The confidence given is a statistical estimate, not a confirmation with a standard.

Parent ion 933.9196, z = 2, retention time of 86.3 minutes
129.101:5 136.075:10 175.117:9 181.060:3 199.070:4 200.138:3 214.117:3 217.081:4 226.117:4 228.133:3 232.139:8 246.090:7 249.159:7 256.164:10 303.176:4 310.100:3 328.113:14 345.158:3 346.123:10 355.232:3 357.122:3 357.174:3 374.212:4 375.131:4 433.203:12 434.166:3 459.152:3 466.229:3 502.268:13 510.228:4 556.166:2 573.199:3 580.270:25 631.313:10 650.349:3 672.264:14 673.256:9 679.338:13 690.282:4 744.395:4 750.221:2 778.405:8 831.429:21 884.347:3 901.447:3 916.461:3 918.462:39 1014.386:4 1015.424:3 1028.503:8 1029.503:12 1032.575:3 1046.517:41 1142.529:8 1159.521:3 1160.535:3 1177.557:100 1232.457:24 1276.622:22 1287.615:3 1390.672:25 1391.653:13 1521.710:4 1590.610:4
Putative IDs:
1. ESEMNVMQSSLEQAQR - 99%
Molecular formula: C73H123N23O30S2
Precursor error: -0.1 ppm
Bond coverage: 14 of 15
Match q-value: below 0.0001
Protein match: RDX (MEDL_36806, A0A8S3T3C9)
Taxon: Mytilus edulis
Neutral mass: 1865.825 Da
Peaks accounted for: 175.117 [y1] | 199.070 [b2-H2O] | 214.117 [NV internal] | 217.081 [b2] | 246.090 [MN internal] | 303.176 [y2] | 328.113 [b3-H2O] | 345.158 [MNV internal] | 346.123 [b3] | 357.122 [EMN-H2O internal] | 374.212 [y3] | 375.131 [EMN internal] | 434.166 [MQSS internal] | 459.152 [b4-H2O] | 502.268 [y4] | 573.199 [b5-H2O] | 580.270 [y10-H2O²⁺] | 631.313 [y5] | 672.264 [b6-H2O] | 690.282 [b6] | 744.395 [y6] | 831.429 [y7] | 918.462 [y8] | 1028.503 [y9-H2O] | 1029.503 [y9-NH3] | 1046.517 [y9] | 1160.535 [y10-NH3] | 1177.557 [y10] | 1276.622 [y11] | 1390.672 [y12] | 1521.710 [y13]

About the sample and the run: The sample was sourced from Mytilus edulis. The study tests how isolated mitochondria of the blue mussel respond to acute hypoxia-reoxygenation stress (10 min anoxia then 15 min reoxygenation) compared with normoxic controls. Enriched mitochondrial phosphoproteins were analysed by label-free LC-MS/MS in five biological replicates per condition. The protein sample was treated with trypsin for digestion. Acquisition instrument: Q Exactive.